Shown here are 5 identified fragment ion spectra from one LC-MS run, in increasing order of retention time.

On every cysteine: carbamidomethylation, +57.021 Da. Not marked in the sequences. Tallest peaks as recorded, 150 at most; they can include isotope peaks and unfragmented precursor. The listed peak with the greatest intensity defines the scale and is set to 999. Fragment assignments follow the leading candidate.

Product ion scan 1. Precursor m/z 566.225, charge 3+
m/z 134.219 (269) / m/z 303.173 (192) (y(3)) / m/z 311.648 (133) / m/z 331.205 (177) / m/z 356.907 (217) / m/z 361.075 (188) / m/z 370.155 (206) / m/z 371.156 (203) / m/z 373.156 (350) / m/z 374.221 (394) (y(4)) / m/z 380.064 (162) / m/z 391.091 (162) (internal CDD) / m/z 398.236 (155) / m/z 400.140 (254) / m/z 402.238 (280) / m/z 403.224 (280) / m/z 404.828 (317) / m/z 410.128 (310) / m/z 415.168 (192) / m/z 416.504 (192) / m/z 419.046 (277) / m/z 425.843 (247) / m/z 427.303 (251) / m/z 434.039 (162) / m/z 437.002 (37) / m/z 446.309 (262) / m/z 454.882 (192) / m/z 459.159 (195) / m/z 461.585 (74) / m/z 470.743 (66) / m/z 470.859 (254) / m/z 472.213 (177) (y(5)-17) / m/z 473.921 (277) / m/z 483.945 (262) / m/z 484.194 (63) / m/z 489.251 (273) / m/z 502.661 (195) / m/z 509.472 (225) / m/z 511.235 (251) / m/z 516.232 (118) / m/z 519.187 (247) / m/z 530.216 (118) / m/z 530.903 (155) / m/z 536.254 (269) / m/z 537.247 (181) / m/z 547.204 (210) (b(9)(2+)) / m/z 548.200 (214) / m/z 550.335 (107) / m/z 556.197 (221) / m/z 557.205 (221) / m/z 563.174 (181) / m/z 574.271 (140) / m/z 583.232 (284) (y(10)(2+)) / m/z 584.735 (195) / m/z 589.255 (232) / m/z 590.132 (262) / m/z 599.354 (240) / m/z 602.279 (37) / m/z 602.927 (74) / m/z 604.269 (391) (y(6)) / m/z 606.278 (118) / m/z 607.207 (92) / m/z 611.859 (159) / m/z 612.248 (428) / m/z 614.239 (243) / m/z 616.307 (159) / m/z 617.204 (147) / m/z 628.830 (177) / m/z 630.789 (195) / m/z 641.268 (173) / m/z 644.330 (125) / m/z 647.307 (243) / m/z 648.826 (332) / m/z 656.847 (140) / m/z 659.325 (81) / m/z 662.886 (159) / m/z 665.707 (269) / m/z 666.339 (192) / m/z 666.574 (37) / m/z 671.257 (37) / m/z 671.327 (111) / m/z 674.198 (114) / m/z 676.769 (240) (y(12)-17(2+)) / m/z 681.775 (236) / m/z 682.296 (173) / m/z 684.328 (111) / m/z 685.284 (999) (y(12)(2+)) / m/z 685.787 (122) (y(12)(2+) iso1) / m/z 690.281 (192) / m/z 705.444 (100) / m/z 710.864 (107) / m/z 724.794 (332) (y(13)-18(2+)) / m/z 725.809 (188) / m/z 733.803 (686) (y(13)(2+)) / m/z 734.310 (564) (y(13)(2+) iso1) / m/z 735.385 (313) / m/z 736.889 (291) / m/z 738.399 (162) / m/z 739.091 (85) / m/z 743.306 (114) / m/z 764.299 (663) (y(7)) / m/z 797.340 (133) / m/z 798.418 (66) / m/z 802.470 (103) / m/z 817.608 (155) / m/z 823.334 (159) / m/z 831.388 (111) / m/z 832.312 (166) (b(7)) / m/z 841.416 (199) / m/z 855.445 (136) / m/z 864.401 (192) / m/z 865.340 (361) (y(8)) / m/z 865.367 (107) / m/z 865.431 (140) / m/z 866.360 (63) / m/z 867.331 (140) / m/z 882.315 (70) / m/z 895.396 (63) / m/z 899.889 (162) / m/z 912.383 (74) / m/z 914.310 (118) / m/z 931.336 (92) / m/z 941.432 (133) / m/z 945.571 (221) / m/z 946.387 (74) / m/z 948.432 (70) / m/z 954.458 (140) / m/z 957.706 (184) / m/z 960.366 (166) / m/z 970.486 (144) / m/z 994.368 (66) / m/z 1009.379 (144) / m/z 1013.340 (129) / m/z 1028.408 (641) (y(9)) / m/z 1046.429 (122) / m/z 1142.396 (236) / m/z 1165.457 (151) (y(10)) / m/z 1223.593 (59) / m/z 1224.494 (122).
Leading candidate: DDPFGHYTCDDAGAR - very strong, 99%
Mods: only the fixed ones; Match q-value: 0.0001; Measured neutral mass: 1695.653 Da; Stretches of unproven order: F4-G5, G13-R15

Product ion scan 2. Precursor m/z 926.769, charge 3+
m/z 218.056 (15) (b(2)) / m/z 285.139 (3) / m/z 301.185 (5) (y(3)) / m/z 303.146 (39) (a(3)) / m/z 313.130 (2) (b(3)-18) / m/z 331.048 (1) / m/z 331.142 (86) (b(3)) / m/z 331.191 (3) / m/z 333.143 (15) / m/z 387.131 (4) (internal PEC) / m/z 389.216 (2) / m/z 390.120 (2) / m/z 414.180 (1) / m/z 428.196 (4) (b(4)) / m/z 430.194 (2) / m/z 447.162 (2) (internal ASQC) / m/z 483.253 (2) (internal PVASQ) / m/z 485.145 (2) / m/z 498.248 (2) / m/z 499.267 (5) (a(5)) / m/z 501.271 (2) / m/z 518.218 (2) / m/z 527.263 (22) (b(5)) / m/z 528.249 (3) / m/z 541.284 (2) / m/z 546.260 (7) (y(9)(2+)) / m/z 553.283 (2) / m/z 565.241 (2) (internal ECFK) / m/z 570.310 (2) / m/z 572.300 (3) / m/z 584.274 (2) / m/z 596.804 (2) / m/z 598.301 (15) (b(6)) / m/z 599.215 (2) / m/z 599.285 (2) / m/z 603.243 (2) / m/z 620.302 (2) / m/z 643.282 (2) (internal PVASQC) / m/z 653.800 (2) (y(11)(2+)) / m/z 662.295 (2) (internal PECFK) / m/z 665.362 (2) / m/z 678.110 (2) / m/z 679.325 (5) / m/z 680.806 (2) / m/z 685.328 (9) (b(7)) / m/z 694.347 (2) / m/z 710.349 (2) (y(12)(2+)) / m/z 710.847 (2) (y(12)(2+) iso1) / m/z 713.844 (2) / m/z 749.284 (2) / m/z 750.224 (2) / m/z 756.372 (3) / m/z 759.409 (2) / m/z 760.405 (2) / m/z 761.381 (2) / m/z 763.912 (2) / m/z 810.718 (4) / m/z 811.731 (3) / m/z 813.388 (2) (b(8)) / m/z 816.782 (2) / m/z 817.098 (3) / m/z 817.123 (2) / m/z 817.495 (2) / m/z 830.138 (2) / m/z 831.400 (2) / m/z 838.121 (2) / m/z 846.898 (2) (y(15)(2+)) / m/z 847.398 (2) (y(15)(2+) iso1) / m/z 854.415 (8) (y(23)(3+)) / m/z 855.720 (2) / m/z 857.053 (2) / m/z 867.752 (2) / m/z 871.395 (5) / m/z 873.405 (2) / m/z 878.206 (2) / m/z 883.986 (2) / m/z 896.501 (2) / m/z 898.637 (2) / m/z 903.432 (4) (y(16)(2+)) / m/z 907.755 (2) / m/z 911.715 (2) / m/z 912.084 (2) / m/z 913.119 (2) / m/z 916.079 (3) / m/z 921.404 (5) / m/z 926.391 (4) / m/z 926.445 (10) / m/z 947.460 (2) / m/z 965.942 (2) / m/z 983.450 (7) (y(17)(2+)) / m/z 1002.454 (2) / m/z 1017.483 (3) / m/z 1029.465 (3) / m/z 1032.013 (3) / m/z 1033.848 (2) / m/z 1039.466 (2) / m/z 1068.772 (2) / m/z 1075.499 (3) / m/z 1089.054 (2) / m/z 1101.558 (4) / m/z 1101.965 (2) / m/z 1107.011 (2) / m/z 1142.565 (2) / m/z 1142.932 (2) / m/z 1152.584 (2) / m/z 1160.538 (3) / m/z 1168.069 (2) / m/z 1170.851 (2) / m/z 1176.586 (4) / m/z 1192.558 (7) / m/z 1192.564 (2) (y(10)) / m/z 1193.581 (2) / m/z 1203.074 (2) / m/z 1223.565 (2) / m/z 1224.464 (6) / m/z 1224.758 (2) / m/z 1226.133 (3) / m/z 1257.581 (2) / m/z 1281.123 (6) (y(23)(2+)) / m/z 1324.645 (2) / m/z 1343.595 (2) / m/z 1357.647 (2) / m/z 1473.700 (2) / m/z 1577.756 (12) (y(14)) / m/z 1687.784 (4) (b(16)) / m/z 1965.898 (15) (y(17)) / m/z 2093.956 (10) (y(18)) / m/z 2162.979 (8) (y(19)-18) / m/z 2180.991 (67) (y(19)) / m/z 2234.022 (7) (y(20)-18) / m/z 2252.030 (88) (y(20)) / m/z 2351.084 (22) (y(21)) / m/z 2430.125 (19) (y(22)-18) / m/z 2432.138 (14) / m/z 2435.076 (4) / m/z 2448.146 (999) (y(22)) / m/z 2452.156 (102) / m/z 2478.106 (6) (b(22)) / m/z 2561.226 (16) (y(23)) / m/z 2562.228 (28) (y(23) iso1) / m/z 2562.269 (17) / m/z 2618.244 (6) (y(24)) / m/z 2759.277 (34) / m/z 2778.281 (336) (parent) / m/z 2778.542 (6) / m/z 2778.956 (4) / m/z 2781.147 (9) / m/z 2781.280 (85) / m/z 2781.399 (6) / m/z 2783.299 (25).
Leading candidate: CGIPVASQCIDGTLNTPECFKEPGK - strong, 90%
Mods: only the fixed ones; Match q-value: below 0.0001; Measured neutral mass: 2777.285 Da; Stretches of unproven order: G12-T13, P17-E22, P23-K25

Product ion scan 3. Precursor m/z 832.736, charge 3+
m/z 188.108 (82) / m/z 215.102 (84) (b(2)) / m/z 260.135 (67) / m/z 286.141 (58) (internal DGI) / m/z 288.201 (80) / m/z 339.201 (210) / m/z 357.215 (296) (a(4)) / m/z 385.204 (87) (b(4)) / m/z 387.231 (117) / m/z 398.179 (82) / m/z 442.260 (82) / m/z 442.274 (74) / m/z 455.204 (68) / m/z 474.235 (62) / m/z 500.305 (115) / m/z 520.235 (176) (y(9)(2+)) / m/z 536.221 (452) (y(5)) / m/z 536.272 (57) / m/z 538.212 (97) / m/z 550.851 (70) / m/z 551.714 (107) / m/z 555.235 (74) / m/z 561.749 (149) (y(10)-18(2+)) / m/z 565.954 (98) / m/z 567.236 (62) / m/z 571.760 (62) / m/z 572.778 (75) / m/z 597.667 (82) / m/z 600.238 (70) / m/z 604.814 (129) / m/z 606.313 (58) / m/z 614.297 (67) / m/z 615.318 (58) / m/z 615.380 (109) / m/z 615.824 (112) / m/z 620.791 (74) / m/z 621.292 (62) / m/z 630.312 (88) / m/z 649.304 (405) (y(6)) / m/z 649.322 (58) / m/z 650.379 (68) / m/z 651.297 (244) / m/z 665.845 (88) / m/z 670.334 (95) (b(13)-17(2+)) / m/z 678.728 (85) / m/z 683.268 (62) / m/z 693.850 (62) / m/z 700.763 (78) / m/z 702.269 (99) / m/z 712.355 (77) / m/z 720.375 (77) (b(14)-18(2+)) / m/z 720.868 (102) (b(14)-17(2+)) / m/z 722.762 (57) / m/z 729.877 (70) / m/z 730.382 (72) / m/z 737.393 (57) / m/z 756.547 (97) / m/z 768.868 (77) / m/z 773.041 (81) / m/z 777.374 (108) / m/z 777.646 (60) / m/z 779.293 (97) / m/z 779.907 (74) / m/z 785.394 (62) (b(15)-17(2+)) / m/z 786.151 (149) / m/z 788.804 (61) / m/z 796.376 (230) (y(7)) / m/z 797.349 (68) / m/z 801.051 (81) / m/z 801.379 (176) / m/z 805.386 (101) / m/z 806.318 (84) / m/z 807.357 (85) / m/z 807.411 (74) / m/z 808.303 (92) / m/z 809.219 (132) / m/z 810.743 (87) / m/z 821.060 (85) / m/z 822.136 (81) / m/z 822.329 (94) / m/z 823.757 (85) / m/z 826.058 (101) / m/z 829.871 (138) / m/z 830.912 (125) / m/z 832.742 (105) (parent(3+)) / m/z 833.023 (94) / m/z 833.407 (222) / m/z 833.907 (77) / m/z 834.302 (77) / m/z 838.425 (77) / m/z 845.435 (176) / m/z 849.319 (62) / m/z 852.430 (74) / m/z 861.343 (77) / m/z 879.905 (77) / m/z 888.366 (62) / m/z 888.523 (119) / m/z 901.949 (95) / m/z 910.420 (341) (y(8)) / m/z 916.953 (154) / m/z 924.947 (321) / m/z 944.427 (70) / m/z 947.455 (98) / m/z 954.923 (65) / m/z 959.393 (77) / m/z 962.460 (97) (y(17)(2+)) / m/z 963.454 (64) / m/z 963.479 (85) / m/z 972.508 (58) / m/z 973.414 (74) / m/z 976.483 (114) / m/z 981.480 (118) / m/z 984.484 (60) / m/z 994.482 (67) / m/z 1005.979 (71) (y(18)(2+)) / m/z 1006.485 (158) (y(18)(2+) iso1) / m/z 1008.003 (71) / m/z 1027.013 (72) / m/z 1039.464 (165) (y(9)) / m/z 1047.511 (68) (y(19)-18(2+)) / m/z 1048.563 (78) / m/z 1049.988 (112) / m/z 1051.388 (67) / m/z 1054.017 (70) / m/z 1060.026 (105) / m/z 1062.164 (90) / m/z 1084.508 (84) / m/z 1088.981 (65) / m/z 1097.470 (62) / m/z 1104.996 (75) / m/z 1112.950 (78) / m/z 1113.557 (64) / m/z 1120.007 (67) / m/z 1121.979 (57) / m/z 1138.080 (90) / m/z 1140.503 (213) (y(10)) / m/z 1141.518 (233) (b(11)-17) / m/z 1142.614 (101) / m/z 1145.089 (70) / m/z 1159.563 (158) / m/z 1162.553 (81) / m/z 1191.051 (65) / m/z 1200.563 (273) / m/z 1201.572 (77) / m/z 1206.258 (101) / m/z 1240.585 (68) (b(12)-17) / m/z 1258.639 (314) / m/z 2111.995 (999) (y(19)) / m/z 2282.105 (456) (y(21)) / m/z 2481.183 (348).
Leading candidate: VDGITSDNLKDVVTENFLCSGGR - strong, 90%
Mods: only the fixed ones; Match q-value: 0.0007; Measured neutral mass: 2495.186 Da; Stretches of unproven order: V1-D2, G3-I4, D7-V13, C19-R23

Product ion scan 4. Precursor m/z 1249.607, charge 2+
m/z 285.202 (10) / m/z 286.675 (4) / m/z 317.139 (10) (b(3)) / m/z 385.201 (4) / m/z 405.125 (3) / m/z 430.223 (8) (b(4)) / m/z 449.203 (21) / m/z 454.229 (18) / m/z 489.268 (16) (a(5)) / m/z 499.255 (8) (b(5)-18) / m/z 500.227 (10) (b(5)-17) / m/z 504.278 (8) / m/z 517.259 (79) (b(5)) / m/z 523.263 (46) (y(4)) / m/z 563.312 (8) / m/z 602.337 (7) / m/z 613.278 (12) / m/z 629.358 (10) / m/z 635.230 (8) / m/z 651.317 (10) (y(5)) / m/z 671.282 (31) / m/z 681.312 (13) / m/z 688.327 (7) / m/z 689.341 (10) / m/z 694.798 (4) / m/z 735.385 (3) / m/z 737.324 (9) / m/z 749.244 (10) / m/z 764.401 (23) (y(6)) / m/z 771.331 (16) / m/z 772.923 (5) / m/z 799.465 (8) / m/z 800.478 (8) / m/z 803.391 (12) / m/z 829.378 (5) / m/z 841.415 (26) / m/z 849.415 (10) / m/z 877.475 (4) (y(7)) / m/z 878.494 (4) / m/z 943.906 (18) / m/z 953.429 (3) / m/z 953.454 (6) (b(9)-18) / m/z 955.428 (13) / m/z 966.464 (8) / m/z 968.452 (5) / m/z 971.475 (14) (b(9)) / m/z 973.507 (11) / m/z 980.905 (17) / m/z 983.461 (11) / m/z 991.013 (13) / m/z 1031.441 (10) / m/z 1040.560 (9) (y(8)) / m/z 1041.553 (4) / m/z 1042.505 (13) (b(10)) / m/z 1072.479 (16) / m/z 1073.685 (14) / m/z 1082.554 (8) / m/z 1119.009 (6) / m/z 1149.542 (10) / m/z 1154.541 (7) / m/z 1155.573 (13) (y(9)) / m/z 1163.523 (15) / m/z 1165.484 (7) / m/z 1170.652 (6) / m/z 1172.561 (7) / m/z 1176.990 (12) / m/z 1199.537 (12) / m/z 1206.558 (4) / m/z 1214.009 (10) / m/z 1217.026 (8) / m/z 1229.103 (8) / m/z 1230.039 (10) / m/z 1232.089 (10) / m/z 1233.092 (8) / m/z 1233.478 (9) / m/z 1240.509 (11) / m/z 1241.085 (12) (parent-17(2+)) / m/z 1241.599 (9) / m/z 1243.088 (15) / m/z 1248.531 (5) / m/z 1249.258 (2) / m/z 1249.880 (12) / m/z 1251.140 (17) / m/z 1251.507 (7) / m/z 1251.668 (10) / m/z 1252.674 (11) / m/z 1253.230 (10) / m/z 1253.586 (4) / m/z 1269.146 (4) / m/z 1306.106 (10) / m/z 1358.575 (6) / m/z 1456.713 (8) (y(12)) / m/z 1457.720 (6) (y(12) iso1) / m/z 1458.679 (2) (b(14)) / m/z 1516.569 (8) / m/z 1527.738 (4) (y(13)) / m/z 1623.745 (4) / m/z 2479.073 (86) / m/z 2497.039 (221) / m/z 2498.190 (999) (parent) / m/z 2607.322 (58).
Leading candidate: TSQLSPEVEAEATDYLLQGYQR - strong, 90%
Mods: none; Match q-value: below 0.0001; Measured neutral mass: 2497.199 Da; Stretches of unproven order: T1-Q3, P6-E9, E11-T13, G19-R22

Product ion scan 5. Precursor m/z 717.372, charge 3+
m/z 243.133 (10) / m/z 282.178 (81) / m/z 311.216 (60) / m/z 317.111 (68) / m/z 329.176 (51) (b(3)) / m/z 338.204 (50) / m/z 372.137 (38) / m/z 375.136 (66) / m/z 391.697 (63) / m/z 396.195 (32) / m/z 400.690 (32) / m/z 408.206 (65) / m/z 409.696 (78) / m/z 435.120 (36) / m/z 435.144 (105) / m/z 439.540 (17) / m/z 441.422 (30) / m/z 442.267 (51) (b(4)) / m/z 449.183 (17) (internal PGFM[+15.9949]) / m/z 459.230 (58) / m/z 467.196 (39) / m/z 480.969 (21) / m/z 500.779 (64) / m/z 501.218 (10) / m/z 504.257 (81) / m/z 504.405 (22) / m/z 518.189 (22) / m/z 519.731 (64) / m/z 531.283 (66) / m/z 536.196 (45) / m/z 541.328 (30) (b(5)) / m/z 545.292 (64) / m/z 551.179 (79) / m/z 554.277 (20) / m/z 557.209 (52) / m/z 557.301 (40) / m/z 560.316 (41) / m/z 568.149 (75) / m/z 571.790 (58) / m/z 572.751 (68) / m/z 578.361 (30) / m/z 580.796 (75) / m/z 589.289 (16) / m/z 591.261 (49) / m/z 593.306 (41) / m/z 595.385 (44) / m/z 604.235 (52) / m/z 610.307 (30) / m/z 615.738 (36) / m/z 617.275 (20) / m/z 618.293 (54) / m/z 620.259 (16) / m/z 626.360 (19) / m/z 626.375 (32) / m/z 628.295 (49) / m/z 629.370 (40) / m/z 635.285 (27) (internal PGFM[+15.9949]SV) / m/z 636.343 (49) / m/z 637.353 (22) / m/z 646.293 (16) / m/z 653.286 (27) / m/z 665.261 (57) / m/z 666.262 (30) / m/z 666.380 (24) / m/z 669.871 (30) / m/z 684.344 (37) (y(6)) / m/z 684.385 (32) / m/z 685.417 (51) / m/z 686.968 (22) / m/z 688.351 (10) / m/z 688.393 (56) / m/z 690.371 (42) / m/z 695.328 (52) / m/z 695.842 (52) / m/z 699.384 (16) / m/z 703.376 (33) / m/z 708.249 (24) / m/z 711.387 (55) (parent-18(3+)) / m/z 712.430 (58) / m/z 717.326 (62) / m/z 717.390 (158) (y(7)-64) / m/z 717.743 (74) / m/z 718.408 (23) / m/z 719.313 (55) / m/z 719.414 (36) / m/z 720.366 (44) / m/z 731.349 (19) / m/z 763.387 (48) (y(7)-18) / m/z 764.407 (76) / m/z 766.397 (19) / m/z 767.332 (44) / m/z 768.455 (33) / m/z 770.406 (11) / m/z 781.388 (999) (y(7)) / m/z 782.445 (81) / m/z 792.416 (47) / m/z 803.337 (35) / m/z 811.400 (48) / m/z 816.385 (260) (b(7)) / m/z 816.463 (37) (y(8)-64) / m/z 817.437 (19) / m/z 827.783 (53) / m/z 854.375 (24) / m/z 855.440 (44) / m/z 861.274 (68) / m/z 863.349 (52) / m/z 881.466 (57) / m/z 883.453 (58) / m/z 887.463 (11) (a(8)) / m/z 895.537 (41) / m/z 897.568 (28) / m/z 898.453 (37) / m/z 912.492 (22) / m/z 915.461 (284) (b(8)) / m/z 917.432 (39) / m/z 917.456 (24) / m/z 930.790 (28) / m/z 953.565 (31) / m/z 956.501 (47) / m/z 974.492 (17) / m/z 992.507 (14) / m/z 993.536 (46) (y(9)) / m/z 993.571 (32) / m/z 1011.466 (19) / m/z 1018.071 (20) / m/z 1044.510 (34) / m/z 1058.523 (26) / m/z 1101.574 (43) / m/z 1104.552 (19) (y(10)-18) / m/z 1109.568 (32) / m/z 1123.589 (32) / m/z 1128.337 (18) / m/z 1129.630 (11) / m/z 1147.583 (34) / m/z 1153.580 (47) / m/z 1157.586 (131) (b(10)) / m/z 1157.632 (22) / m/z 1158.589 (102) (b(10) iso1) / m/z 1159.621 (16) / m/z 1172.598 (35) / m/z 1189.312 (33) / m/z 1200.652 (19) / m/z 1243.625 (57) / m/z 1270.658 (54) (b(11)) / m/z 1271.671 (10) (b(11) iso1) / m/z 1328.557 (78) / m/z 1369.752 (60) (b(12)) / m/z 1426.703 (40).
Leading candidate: KAELVCDVIELVPGFM[+15.9949]SVK - strong, 90%
Mods: oxidation on M16; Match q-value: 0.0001; From protein: Ig-like domain-containing protein (A0A8C7NK04); Measured neutral mass: 2149.094 Da; Stretches of unproven order: K1-E3, C6-D7, I9-E10, G14-K19

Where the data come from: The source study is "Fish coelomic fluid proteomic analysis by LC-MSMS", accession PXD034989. The protease used was trypsin. MS instrument: timsTOF Pro.